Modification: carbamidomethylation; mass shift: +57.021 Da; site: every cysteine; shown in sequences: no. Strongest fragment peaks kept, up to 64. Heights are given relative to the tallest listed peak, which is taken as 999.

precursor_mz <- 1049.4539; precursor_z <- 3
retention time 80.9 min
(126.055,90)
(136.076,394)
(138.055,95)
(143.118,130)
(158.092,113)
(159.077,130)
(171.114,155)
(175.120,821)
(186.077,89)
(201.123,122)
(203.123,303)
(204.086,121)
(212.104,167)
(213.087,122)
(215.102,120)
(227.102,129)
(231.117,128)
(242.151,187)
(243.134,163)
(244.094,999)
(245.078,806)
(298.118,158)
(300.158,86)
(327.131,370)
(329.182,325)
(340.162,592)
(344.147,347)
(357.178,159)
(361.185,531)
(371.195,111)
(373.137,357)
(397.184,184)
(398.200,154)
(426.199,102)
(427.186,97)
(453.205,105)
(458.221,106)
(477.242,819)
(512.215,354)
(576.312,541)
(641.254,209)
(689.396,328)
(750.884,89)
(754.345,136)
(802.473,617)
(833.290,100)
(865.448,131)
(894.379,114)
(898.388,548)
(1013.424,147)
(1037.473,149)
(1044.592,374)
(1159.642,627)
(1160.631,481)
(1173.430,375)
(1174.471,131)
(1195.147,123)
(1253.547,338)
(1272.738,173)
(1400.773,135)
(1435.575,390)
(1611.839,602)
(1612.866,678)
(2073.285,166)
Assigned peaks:
175.120  y1
898.388  y8
136.076  imm(Y)
1435.575  y12
1173.430  y10
327.131  internal PDN
512.215  b4
344.147  internal VDE
1253.547  y22^2
641.254  b5
397.184  b3
298.118  b2
1013.424  y9
754.345  y6
158.092  y1-NH3
453.205  y3
426.199  internal PDNV
Peptide: [-17.0265]-QWVDEVTALCTPDNVYVCDGSTAEYDR
Match probability: 90%
Lower-ranked matches: none found
Mods: cyclisation to pyroglutamate on the N-terminus
Elemental formula: C134H196N34O50S2
Precursor mass error: +3.7 ppm
Intensity explained: 28%
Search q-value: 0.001
Protein match: Phosphoenolpyruvate carboxykinase [GTP] (pckG, A0AA87NJW4)
Position in protein: 13-39
Order taken from the database: Q1-W2, V6-V15, Y16-V17, G20-S21, T22-E24, Y25-D26

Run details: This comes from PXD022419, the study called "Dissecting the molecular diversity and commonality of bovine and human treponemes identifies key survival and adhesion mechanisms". Recorded for this sample: organism: Treponema sp. T19; material: cell pellet. enzyme=trypsin. MS/MS acquired on Q Exactive.